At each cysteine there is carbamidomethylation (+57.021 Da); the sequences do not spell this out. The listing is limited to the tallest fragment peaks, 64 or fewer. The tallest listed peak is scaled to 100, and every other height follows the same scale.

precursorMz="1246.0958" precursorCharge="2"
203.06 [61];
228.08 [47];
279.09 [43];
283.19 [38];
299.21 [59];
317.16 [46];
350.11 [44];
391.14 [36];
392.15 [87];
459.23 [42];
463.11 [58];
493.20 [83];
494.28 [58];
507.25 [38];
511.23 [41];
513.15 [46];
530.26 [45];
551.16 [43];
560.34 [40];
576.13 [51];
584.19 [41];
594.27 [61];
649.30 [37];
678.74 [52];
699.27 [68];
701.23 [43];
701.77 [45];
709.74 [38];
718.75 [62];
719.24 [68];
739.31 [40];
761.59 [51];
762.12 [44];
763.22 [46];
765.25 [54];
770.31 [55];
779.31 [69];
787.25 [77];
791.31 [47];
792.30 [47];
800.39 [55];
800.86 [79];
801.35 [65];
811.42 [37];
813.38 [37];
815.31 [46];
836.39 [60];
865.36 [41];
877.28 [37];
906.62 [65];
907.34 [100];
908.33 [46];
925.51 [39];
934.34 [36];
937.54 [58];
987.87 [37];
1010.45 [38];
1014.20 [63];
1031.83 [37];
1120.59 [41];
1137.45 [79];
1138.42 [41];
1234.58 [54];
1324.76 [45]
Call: ANHGITGQGATEANNYIDYAINAL - strong, 90%
PTMs: none | Theoretical neutral mass: 2490.1775 Da | Source protein: Phycocyanin, alpha subunit (Tery_5048, Q10UW8) | Location: 138-161 | Organism: Trichodesmium erythraeum | Neutral mass: 2490.177 Da | Residues whose order the peaks leave open: A1-I5, G7-G9, T11-E12, A13-I21, A23-L24
Peak assignments: 203.06 -> y2 | 317.16 -> y3 | 493.20 -> b5 | 594.27 -> b6 | 779.31 -> y7 or b8 | 836.39 -> b9 | 907.34 -> b10 | 908.33 -> b10 iso1 | 1137.45 -> b12 | 1138.42 -> b12 iso1

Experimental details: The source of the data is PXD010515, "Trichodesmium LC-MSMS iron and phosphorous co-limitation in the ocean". The sample originates from Trichodesmium erythraeum IMS101. Trichodesmium erythraeum IMS101 was grown under replete, iron-limited, phosphorus-limited and Fe/P co-limited conditions. Cell lines had been selected under 380 or 750 ppm CO2 for about 7 years. The study compares label-free proteomes across nutrient and CO2 treatments with three biological replicates each. The sample: strain: IMS101. enzyme=trypsin. Acquisition instrument: Orbitrap Fusion. Fragment m/z values are accurate only to about 0.5.